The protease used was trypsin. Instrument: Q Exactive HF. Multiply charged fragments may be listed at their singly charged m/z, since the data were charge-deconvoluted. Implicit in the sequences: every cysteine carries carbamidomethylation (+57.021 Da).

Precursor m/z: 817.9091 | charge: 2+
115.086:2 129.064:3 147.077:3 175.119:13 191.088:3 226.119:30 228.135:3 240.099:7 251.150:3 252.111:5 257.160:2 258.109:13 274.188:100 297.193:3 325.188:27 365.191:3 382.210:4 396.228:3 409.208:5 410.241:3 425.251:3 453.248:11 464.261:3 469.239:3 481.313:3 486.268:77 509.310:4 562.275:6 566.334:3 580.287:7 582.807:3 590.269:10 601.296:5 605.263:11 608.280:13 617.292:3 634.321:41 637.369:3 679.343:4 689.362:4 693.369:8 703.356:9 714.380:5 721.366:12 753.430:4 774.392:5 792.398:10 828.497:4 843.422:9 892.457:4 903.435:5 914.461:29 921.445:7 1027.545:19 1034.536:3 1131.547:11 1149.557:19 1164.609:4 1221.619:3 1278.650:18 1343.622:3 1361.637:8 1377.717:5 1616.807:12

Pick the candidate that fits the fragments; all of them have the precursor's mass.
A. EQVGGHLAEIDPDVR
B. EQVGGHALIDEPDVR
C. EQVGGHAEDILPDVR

Option: A; peptide: EQVGGHLAEIDPDVR.

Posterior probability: 99%
Explained peaks: 274.188 (y2) | 486.268 (y4) | 914.461 (y8) | 1027.545 (y9) | 1149.557 (b11) | 1278.650 (y12) | 608.280 (b6) | 175.119 (y1) | 258.109 (b2) | 721.366 (b7) | 1131.547 (b11-H2O) | 590.269 (b6-H2O) | 792.398 (b8) | 843.422 (y7) | 703.356 (b7-H2O) | 1361.637 (b13) | 693.369 (a7) | 240.099 (b2-H2O) | 921.445 (b9) | 580.287 (a6) | 774.392 (b8-H2O) | 252.111 (internal-GGH) | 601.296 (y5) | 1377.717 (y13) | 714.380 (y6) | 903.435 (b9-H2O) | 689.362 (y13++) | 1164.609 (y10) | 1034.536 (b10) | 582.807 (y10++) | 469.239 (y4-NH3) | 251.150 (internal-HL) | 228.135 (internal-QV) | 1221.619 (y11) | 1343.622 (b13-H2O) | 365.191 (internal-GGHL) | 257.160 (y2-NH3)